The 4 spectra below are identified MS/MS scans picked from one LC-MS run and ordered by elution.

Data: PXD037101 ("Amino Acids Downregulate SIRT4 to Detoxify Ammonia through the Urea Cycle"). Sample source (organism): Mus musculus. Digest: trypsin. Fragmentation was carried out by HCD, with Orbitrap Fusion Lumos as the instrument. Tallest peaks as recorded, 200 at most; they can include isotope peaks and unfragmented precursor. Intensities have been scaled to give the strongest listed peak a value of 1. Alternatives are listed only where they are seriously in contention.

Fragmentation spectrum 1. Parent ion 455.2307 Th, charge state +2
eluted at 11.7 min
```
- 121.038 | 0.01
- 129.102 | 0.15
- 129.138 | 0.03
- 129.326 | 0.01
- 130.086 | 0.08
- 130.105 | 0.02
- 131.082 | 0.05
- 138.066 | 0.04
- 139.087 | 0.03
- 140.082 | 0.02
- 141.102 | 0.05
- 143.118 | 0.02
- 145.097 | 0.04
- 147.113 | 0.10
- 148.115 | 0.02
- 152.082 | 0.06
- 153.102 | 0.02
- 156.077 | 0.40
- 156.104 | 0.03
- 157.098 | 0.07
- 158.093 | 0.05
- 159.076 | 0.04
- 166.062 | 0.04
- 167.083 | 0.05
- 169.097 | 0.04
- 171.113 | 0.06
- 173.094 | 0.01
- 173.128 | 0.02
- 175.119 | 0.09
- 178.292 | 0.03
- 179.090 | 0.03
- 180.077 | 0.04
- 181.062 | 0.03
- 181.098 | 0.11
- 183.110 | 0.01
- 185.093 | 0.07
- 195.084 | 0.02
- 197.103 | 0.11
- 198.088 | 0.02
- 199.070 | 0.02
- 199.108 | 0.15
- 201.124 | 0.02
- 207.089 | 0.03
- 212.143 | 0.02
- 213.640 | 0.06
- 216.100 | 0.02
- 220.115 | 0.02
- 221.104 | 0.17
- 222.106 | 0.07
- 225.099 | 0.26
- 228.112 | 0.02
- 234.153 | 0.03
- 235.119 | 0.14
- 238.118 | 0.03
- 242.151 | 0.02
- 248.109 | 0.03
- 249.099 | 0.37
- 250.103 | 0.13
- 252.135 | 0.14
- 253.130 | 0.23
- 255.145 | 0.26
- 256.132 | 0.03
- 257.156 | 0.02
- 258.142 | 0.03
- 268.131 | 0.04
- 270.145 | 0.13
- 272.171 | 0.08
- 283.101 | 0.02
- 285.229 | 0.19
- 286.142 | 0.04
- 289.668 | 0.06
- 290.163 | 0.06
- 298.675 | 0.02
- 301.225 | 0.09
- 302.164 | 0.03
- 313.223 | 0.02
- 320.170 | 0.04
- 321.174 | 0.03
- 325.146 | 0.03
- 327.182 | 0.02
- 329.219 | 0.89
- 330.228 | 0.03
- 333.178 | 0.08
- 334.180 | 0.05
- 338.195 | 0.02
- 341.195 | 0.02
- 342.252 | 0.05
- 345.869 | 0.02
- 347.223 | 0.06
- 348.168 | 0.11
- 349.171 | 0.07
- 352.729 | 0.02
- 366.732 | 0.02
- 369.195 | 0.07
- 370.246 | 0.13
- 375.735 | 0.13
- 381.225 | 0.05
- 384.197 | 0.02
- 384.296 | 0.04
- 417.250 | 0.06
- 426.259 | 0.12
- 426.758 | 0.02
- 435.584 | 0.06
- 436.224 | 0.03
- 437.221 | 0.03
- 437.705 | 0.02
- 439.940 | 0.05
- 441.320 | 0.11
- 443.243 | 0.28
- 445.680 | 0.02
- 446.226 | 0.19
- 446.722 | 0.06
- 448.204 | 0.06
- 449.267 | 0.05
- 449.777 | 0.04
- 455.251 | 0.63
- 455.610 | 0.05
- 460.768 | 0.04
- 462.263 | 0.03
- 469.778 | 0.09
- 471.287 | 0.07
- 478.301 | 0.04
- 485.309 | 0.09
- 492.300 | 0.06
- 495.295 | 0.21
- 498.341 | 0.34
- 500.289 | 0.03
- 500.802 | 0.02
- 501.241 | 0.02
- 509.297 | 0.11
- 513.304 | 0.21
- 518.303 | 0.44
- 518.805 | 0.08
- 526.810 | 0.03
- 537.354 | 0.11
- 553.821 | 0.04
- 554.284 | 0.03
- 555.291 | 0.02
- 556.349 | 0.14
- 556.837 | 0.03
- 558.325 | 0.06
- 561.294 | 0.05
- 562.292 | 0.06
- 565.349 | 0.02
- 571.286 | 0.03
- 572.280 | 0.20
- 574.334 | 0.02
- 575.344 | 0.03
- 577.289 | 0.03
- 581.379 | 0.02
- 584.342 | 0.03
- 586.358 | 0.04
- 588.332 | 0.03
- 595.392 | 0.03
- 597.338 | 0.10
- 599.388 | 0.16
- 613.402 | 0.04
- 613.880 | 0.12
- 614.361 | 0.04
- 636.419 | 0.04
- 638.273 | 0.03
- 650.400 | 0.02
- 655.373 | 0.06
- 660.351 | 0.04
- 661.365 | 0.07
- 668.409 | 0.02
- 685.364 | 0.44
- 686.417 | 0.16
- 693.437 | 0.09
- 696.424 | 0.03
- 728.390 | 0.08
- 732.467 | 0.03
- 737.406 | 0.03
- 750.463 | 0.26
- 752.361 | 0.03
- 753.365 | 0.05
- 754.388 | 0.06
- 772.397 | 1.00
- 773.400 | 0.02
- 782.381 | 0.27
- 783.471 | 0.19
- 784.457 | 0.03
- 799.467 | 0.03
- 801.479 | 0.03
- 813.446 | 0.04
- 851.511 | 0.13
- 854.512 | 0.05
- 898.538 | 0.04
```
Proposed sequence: HSLEGNPR
Conf.: 99%
Intensity explained: 18%
Species: Mus musculus
Fragment annotation:
  158.093 y1-NH3
  175.119 y1
  197.103 a2
  207.089 b2-H2O
  225.099 b2
  255.145 y2-NH3
  272.171 y2
  320.170 b3-H2O
  446.226 prec-H2O²⁺
  446.722 prec-NH3²⁺
  572.280 y5
  685.364 y6
  754.388 y7-H2O
  772.397 y7
  773.400 y7 iso1

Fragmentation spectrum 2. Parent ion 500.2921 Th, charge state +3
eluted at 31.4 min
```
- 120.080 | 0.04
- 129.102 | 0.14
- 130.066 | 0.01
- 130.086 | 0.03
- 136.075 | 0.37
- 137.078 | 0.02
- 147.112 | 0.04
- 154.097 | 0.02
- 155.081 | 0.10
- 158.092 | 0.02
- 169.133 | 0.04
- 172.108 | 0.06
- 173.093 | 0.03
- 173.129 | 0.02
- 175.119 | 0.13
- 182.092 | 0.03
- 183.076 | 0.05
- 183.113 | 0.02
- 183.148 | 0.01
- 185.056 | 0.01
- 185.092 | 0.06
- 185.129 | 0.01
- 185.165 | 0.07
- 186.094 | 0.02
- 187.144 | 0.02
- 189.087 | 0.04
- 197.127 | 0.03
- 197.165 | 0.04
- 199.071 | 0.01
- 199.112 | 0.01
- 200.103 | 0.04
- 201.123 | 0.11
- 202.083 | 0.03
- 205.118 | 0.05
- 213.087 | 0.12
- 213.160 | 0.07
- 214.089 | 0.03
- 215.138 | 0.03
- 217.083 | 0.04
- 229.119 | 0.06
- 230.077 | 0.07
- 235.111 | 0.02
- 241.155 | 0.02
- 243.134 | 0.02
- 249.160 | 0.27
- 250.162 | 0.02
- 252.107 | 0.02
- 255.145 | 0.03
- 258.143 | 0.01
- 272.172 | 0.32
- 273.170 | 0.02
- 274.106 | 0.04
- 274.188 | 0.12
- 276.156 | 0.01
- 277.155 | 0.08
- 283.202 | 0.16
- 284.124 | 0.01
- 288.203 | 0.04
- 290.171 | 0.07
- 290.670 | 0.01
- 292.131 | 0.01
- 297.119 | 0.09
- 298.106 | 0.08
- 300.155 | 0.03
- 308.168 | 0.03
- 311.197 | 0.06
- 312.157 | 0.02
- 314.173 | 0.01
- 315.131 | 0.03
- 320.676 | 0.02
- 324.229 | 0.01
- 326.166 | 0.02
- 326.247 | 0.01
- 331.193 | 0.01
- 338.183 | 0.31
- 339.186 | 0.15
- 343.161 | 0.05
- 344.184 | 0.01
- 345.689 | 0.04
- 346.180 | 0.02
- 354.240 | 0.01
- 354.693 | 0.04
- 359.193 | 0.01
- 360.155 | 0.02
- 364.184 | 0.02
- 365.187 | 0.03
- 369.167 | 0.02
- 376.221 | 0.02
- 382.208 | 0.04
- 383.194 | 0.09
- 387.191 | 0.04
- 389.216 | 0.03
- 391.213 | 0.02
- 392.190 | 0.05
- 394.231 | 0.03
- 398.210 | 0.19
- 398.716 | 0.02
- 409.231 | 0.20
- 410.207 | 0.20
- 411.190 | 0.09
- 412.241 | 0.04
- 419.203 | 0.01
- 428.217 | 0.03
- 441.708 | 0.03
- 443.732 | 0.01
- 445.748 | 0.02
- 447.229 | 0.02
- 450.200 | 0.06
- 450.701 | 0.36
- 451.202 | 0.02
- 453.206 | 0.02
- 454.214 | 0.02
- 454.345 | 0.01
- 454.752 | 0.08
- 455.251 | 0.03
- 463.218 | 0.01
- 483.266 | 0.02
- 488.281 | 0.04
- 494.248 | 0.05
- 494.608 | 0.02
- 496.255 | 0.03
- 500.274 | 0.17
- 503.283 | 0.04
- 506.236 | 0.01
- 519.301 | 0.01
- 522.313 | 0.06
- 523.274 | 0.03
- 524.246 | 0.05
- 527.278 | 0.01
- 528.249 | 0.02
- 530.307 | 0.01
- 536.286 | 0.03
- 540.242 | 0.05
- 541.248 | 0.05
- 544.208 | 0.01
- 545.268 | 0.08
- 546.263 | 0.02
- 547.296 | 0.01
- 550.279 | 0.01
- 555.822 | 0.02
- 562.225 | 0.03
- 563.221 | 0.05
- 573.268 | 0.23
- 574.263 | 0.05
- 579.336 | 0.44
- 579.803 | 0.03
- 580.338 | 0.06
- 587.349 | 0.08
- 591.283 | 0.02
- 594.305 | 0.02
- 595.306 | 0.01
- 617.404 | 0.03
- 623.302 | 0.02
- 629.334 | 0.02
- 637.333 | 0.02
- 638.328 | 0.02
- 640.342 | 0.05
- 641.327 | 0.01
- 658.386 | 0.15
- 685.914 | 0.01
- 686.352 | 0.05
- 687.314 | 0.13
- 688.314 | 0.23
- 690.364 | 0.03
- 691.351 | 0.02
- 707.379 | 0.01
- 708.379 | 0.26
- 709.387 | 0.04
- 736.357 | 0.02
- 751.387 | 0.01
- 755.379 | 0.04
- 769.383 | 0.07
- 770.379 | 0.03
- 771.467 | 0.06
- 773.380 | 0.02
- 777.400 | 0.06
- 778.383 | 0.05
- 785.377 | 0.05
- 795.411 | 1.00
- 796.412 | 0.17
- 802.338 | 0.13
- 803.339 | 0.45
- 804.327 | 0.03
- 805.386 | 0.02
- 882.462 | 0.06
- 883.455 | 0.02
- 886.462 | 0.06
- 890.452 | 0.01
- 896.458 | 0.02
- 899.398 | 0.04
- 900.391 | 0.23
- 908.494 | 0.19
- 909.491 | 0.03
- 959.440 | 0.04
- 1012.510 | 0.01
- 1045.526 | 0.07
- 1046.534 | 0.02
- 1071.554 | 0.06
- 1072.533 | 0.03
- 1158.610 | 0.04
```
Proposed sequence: KLVLYLEHNLEK
Conf.: 90%
Intensity explained: 10%
Species: Mus musculus
Fragment annotation:
  129.102 y1-H2O
  130.066 y2-NH3²⁺
  130.086 y1-NH3
  136.075 imm(Y)
  137.078 imm(Y) iso1
  147.112 y1
  258.143 y2-H2O
  276.156 y2
  312.157 y5-NH3²⁺
  320.676 y5²⁺
  324.229 b3-NH3
  454.345 b4
  494.608 prec-NH3³⁺
  503.283 y4
  523.274 y8²⁺
  547.296 b9-NH3²⁺
  555.822 b9²⁺
  579.803 y9²⁺
  617.404 b5
  623.302 y5-NH3
  629.334 y10²⁺
  640.342 y5
  769.383 y6
  882.462 y7
  1045.526 y8
  1046.534 y8 iso1
  1158.610 y9
Another precursor seems to contribute: QADLYISEGLHPR, charge 3, m/z 500.26; its peaks: y1 175.119, b2 200.103, y2 272.172, b3 315.131, y3 409.231, y4 522.313, y5 579.336, y6 708.379, y7 795.411, y8 908.494, y9 1071.554

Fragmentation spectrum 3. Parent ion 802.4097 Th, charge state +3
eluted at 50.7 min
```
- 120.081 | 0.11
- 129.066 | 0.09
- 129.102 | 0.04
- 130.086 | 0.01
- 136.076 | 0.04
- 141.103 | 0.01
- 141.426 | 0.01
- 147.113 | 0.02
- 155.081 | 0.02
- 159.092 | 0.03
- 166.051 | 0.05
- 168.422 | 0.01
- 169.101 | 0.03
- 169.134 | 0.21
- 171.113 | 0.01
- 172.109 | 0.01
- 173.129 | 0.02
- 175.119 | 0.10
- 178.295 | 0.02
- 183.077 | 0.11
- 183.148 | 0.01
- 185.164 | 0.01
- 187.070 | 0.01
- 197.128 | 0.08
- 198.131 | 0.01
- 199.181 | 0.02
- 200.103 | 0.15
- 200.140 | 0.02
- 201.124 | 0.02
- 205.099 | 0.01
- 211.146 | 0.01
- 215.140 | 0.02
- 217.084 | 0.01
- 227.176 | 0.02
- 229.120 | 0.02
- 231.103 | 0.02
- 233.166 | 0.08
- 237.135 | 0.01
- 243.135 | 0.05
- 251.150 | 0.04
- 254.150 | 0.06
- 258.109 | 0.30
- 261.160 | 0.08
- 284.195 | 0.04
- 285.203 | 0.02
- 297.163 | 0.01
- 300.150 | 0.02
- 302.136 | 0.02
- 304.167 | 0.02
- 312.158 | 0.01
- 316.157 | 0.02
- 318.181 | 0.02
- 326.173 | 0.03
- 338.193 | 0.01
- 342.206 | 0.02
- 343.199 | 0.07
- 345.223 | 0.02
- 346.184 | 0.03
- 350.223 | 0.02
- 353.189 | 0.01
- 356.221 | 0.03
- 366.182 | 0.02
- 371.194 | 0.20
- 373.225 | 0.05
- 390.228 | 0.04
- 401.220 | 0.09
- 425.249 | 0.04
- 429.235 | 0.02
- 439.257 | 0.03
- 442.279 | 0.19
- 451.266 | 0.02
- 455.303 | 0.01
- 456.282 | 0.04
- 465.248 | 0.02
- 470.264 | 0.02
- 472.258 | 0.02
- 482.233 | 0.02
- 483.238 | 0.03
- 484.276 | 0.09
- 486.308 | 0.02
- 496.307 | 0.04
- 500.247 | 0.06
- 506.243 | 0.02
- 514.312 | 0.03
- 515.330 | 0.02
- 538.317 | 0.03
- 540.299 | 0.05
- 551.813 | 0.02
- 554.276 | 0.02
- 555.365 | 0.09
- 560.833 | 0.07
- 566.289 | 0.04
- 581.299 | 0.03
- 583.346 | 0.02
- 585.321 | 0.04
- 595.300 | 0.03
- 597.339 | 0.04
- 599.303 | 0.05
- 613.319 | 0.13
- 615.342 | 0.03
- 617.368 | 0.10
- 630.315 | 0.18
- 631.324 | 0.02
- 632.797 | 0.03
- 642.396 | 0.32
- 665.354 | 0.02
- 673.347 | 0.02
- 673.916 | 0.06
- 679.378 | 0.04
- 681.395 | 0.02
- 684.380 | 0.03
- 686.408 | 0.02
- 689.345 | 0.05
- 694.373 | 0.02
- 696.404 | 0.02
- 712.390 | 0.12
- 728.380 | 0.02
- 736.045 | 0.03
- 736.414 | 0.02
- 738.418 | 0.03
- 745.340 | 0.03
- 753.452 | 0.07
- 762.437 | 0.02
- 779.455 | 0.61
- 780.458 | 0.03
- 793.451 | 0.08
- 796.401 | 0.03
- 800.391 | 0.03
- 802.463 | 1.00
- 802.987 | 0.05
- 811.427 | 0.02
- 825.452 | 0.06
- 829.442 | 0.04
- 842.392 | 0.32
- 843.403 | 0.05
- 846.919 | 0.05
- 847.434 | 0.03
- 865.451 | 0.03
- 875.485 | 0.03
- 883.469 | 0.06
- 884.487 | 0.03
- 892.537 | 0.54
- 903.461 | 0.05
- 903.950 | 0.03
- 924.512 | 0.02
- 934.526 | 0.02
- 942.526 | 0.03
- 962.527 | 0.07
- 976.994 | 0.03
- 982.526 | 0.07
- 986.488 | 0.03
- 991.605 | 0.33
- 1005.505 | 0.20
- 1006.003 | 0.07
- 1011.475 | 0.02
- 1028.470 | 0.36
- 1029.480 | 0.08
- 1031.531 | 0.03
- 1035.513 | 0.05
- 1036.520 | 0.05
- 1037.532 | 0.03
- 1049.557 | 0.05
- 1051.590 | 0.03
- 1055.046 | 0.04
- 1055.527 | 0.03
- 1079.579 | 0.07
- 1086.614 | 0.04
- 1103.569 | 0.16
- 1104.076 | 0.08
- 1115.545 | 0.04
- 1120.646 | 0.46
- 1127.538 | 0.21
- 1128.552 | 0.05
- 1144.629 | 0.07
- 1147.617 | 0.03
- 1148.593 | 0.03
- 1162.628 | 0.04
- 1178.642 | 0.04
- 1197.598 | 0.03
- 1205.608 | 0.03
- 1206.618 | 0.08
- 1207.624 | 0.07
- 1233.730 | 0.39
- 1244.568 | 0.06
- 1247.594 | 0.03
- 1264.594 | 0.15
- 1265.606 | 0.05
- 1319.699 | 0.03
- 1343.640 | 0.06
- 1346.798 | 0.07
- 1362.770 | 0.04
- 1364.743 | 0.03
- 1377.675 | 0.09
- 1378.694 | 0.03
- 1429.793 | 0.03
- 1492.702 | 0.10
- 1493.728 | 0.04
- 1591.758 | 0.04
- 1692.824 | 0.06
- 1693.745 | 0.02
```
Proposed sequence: AQPVGFLTVDLHVWPDFHGNR
Conf.: 99%
Intensity explained: 25%
Species: Mus musculus
Fragment annotation:
  120.081 imm(F)
  159.092 imm(W)
  172.109 a2
  175.119 y1
  183.077 b2-NH3
  200.103 b2
  254.150 internal PVG
  304.167 internal VGF
  318.181 internal GFL
  346.184 y3
  401.220 internal PVGF
  429.235 internal LTVD
  465.248 internal VDLH
  483.238 y4
  630.315 y5
  631.324 y5 iso1
  632.797 y10²⁺
  689.345 y11²⁺
  736.045 y19³⁺
  745.340 y6
  796.401 y13²⁺
  842.392 y7
  846.919 y14²⁺
  903.461 y15²⁺
  976.994 y16²⁺
  1005.505 y17²⁺
  1006.003 y17²⁺ iso1
  1028.470 y8
  1029.480 y8 iso1
  1055.046 y18²⁺
  1103.569 y19²⁺
  1104.076 y19²⁺ iso1
  1127.538 y9
  1264.594 y10
  1265.606 y10 iso1
  1377.675 y11
  1492.702 y12
  1692.824 y14

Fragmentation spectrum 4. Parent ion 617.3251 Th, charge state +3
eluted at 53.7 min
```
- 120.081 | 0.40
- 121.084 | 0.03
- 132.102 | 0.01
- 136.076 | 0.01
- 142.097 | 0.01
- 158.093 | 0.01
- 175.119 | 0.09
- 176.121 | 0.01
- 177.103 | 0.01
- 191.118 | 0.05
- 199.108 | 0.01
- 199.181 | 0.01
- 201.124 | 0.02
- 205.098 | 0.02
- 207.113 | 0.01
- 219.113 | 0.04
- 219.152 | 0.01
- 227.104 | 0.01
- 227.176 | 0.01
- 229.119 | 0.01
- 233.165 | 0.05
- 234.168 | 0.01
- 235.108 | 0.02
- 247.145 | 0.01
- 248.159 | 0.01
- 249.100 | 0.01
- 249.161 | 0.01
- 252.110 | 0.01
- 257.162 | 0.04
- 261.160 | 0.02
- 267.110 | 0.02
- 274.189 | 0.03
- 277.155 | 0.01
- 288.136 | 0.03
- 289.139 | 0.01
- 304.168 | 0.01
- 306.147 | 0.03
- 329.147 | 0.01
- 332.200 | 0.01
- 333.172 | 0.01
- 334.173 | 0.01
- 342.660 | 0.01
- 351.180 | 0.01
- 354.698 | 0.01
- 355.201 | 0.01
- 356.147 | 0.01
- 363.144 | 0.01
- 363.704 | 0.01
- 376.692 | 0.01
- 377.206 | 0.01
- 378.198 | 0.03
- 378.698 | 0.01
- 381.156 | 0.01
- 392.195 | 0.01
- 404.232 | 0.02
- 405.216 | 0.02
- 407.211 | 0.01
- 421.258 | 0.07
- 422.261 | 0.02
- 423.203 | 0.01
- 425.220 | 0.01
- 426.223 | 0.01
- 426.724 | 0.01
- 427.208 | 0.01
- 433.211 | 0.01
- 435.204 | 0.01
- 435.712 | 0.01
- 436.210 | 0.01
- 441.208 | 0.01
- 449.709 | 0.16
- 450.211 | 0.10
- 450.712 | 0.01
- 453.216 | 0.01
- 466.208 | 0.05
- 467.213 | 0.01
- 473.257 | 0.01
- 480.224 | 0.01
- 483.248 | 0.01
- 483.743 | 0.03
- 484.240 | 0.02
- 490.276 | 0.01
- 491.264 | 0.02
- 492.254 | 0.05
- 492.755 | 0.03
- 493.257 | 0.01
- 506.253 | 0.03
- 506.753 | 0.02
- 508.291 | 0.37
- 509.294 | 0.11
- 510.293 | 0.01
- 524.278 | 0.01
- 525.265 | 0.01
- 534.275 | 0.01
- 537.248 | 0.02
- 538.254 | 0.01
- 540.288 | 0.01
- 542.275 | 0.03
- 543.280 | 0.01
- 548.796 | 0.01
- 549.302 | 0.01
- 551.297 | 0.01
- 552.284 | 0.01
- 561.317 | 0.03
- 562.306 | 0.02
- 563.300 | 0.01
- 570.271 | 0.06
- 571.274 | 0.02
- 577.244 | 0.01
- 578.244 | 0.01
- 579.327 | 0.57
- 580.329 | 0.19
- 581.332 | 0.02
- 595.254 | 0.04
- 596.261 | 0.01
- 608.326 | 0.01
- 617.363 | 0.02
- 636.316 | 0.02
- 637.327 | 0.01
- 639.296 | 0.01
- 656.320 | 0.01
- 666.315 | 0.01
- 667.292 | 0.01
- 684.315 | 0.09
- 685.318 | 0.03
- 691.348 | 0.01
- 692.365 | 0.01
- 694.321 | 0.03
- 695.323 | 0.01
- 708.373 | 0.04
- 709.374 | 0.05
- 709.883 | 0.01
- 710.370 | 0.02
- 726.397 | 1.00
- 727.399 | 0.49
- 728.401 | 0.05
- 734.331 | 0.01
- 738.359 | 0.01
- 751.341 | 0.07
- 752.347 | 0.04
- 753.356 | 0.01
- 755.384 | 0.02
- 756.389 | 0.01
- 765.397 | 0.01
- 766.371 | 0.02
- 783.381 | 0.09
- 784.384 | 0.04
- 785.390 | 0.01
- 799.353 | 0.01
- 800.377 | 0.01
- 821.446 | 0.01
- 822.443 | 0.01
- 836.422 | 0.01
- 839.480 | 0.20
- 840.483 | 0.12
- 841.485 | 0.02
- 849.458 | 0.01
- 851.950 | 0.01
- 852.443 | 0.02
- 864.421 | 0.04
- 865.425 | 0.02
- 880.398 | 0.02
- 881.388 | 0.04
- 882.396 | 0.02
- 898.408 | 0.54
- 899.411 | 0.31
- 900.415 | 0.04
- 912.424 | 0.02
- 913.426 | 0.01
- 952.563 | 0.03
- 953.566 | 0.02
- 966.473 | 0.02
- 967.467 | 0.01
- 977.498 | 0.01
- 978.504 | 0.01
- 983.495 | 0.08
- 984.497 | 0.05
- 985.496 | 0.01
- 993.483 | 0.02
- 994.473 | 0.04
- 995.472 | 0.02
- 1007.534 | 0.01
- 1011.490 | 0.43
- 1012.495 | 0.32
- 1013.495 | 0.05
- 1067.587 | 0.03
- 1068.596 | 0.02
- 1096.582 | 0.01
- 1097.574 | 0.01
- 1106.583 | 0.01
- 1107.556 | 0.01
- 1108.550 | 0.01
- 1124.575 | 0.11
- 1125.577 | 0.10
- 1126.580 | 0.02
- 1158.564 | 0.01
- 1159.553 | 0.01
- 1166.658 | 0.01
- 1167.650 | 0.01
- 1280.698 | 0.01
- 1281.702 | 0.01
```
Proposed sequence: FGVEHNVDIIFASFVR
Conf.: 99%
Intensity explained: 88%
Species: Mus musculus
Fragment annotation:
  120.081 imm(F)
  121.084 imm(F) iso1
  158.093 y1-NH3
  175.119 y1
  176.121 y1 iso1
  177.103 a2
  191.118 internal FA-CO
  199.181 internal II-CO
  201.124 internal VE-CO
  205.098 b2
  207.113 internal SF-CO
  219.113 internal FA
  219.152 internal FV-CO
  227.176 internal II
  229.119 internal VE
  233.165 internal IF-CO
  234.168 internal IF-CO iso1
  235.108 internal SF
  247.145 internal FV
  249.100 internal EH-H2O
  252.110 internal HN
  257.162 y2-NH3
  261.160 internal IF
  267.110 internal EH
  274.189 y2
  288.136 internal FAS-H2O
  289.139 internal FAS-H2O iso1
  304.168 b3
  306.147 internal FAS
  329.147 internal NVD
  332.200 internal IFA
  342.660 b6²⁺
  351.180 internal HNV
  354.698 y6-H2O²⁺
  355.201 y6-H2O²⁺ iso1
  363.144 internal EHN-H2O
  363.704 y6²⁺
  381.156 internal EHN
  392.195 b7²⁺
  404.232 y3-NH3
  405.216 a4
  421.258 y3
  422.261 y3 iso1
  423.203 internal GVEH
  433.211 b4
  449.709 b8²⁺
  450.211 b8²⁺ iso1
  450.712 b8²⁺ iso2
  453.216 internal FASF
  466.208 internal HNVD
  467.213 internal HNVD iso1
  480.224 internal VEHN
  490.276 y4-H2O
  491.264 y4-NH3
  506.253 b9²⁺
  506.753 b9²⁺ iso1
  508.291 y4
  509.294 y4 iso1
  510.293 y4 iso2
  542.275 a5
  543.280 a5 iso1
  561.317 y5-H2O
  562.306 y5-NH3
  570.271 b5
  571.274 b5 iso1
  579.327 y5
  580.329 y5 iso1
  581.332 y5 iso2
  656.320 a6
  667.292 b6-NH3
  684.315 b6
  685.318 b6 iso1
  709.374 y12²⁺
  726.397 y6
  727.399 y6 iso1
  728.401 y6 iso2
  755.384 a7
  756.389 a7 iso1
  765.397 y13-NH3²⁺
  783.381 b7
  784.384 b7 iso1
  785.390 b7 iso2
  839.480 y7
  840.483 y7 iso1
  841.485 y7 iso2
  851.950 y15²⁺
  880.398 b8-H2O
  881.388 b8-NH3
  882.396 b8-NH3 iso1
  898.408 b8
  899.411 b8 iso1
  900.415 b8 iso2
  952.563 y8
  953.566 y8 iso1
  983.495 a9
  984.497 a9 iso1
  985.496 a9 iso2
  993.483 b9-H2O
  994.473 b9-NH3
  995.472 b9-NH3 iso1
  1011.490 b9
  1012.495 b9 iso1
  1013.495 b9 iso2
  1067.587 y9
  1068.596 y9 iso1
  1096.582 a10
  1106.583 b10-H2O
  1107.556 b10-NH3
  1108.550 b10-NH3 iso1
  1124.575 b10
  1125.577 b10 iso1
  1126.580 b10 iso2
  1166.658 y10
  1280.698 y11
  1281.702 y11 iso1